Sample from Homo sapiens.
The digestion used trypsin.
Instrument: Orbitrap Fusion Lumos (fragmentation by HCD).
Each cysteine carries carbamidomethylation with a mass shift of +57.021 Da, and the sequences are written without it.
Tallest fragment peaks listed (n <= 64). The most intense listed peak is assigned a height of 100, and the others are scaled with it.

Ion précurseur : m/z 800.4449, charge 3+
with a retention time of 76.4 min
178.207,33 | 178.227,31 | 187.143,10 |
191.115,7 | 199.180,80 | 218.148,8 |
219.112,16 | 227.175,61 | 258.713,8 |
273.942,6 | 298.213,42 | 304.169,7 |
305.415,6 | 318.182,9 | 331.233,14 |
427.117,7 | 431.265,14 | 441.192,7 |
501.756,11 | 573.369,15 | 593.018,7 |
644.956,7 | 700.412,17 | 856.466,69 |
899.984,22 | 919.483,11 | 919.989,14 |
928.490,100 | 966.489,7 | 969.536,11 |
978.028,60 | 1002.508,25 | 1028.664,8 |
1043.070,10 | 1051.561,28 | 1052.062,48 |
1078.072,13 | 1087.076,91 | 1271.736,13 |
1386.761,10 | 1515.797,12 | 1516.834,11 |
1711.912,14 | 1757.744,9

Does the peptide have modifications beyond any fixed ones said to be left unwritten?
Yes. What should be reported: a diglycine remnant of ubiquitin on K18.

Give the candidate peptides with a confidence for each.
IIAFVGSPVEDNEKDLVK[GG]LAK, 95%

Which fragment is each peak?
a(2) 199.180
y(2) 218.148
int AF 219.112
b(2) 227.175
b(3) 298.213
int AFV 318.182
y(3) 331.233
int IAFV 431.265
y(4) 573.369
y(14) 2+ 856.466
y(15) 2+ 899.984
y(16)-H2O 2+ 919.483
y(16)-NH3 2+ 919.989
y(16) 2+ 928.490
y(17) 2+ 978.028
y(18) 2+ 1051.561
y(18) 2+ isotope 1052.062
y(19)-H2O 2+ 1078.072
y(19) 2+ 1087.076
y(10) 1271.736
y(11) 1386.761
y(12) 1515.797
y(14) 1711.912

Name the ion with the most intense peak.
The ion y(16) 2+ gives the peak at m/z 928.490; it corresponds to the last 16 residues (GSPVEDNEKDLVKLAK), charge 2+.

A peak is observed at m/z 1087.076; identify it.
Ion y(19) 2+ is the peak at m/z 1087.076: the last 19 residues (AFVGSPVEDNEKDLVKLAK), charge 2+.

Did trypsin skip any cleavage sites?
The missed-cleavage count is 1, with no cut after K14.

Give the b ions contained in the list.
b2 and b3.